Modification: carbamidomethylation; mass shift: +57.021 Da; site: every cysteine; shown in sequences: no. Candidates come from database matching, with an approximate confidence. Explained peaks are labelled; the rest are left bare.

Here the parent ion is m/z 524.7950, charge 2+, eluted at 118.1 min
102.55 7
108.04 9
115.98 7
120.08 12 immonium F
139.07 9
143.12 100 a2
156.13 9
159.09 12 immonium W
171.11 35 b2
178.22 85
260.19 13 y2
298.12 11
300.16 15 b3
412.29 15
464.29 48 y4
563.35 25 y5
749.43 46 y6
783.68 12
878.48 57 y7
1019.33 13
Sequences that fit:
1) GLEWVGFIK	confident
PTMs: none
Formula: C52H77N11O12
Mass error: +0.1 ppm
Backbone bonds with an ion: 5 of 8
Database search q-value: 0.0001
Protein's organism: Macaca mulatta
Residues the ladder does not order: G1-L2, G6-F7, I8-K9

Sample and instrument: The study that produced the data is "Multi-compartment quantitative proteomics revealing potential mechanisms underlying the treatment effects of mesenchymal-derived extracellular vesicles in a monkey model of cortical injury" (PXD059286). Source species: Macaca mulatta. The sample: material: depleted plasma; health: cortical injury of primary motor cortex; time: 14 days after injury (before second infusion). Digestion protease: trypsin. Run on Orbitrap Fusion Lumos, fragmented with HCD.